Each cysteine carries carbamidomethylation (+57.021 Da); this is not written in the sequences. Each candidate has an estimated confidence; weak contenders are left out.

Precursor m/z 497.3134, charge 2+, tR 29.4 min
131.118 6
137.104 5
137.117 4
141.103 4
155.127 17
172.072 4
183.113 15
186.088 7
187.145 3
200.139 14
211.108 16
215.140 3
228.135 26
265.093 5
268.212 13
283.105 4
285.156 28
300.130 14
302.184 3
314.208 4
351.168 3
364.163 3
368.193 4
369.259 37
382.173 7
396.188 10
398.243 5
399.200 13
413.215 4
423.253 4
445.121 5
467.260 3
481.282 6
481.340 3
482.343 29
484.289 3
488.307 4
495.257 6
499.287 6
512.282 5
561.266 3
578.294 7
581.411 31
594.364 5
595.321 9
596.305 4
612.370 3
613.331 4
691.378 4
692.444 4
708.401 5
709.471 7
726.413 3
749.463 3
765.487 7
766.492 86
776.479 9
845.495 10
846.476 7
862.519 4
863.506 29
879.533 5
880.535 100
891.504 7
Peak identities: 155.127 (y(1)), 268.212 (y(2)), 369.259 (y(3)), 482.343 (y(4)), 581.411 (y(5)), 709.471 (y(6)), 766.492 (y(7)), 880.535 (y(8)), 228.135 (b(2)), 285.156 (b(3)), 413.215 (b(4)), 512.282 (b(5)), 726.413 (b(7)), 137.117 (y(1)-H2O), 692.444 (y(6)-NH3), 749.463 (y(7)-NH3), 862.519 (y(8)-H2O), 863.506 (y(8)-NH3), 211.108 (b(2)-NH3), 396.188 (b(4)-NH3), 495.257 (b(5)-NH3), 708.401 (b(7)-H2O), 200.139 (a(2)), 484.289 (a(5)), 488.307 (p-H2O++), 172.072 (NG internal), 186.088 (GQ internal), 187.145 (IT-CO internal), 215.140 (IT internal), 300.130 (NGQ internal), 314.208 (VIT internal), 398.243 (GQVI internal), 399.200 (NGQV internal)
Best hit: INGQVITIK[Label:13C(6)15N(2)]
Assignment confidence: almost certain
Also possible: none in contention
Modified residues: a heavy SILAC label on K9; Intensity explained: 76%; Bond coverage: 8 of 8; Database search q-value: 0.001; Source protein: Large ribosomal subunit protein uL6 (rplF, P0AG57); Protein positions: 19-27; Residues the ladder does not order: none

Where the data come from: Taxonomy: Escherichia coli. The protease here was trypsin. For these measurements the instrument was LTQ Orbitrap Elite and fragmentation was done by HCD.